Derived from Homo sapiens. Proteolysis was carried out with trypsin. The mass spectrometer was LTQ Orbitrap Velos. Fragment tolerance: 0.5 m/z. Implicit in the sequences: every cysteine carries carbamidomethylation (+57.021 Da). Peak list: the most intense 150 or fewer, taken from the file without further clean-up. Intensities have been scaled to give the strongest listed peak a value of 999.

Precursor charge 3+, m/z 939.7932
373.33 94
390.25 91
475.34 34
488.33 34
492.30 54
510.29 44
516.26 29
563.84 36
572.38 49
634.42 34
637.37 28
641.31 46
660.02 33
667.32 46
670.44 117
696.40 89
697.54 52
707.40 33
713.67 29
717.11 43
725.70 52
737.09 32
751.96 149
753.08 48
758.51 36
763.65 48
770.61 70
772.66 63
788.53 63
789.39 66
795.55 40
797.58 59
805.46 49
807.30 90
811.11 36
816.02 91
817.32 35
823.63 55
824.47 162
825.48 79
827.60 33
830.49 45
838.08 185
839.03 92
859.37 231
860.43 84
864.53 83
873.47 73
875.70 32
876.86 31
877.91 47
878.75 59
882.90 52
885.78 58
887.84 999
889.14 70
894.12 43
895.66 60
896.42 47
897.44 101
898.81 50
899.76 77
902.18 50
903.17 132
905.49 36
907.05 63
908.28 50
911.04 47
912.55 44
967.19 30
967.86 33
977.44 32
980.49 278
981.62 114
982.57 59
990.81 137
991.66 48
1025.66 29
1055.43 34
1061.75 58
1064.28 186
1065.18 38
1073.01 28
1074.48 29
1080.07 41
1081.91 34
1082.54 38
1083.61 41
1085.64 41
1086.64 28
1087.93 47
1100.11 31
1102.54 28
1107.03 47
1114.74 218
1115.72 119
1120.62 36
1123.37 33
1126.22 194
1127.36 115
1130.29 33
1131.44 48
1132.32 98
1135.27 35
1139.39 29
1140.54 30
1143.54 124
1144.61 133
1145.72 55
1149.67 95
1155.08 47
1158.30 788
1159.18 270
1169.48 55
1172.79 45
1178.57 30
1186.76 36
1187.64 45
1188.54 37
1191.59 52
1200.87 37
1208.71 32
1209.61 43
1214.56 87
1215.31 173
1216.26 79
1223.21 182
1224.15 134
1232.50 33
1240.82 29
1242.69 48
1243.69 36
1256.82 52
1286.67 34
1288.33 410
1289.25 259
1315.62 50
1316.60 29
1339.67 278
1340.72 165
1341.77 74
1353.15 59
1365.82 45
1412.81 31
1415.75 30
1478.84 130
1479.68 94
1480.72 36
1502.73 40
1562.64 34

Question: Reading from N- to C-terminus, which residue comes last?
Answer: Lysine [K].

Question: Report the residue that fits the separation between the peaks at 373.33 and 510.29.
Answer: With a residue mass of 137.06, histidine (H) matches the gap of 136.96.

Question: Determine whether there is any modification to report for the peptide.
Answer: Yes, the peptide has oxidation on M7.

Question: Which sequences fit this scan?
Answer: IEFISTM(ox)EGYKYPVYGVQWHPEK [99%]

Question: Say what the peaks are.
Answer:
* 373.33 = y3
* 390.25 = b3
* 510.29 = y4
* 670.44 = y11^2
* 696.40 = y5
* 697.54 = y5 M+1
* 751.96 = y12^2
* 816.02 = y13^2 or b20^3
* 824.47 = y6
* 825.48 = y6 M+1
* 838.08 = b14^2
* 859.37 = y21^3
* 897.44 = y14^2
* 905.49 = y7-18
* 980.49 = y8
* 981.62 = y8 M+1
* 990.81 = y16^2
* 1064.28 = y17^2
* 1114.74 = y18^2
* 1143.54 = y9
* 1158.30 = y19^2
* 1169.48 = b10-18
* 1223.21 = b20^2
* 1242.69 = y10
* 1243.69 = y10 M+1
* 1288.33 = y21^2
* 1315.62 = b11
* 1316.60 = b11 M+1
* 1339.67 = y11
* 1340.72 = y11 M+1
* 1502.73 = y12